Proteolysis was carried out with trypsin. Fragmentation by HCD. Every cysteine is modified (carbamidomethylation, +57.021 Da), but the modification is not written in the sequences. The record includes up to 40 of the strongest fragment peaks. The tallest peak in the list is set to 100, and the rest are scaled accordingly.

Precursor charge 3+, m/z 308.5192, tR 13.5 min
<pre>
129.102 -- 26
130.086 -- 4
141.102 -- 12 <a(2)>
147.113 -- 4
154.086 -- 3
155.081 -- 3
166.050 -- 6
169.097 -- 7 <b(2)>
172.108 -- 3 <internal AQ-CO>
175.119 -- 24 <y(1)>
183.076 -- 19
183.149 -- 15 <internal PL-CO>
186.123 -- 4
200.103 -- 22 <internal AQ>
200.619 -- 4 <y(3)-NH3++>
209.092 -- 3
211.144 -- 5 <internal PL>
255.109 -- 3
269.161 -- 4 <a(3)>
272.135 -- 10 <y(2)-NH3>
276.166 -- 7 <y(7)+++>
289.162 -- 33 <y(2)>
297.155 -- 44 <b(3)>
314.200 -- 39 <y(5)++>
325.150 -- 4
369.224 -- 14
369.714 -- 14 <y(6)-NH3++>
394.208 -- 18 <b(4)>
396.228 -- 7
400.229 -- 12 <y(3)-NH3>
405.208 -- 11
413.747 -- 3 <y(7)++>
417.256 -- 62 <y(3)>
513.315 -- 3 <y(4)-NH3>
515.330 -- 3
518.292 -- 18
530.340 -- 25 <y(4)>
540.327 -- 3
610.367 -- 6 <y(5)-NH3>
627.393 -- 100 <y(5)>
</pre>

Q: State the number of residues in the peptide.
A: 8 residues in total.

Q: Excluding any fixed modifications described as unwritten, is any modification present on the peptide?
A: No, nothing to report.

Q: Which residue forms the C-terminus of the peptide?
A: That is arginine (R).

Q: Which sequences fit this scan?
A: PAQPLKNR (99%)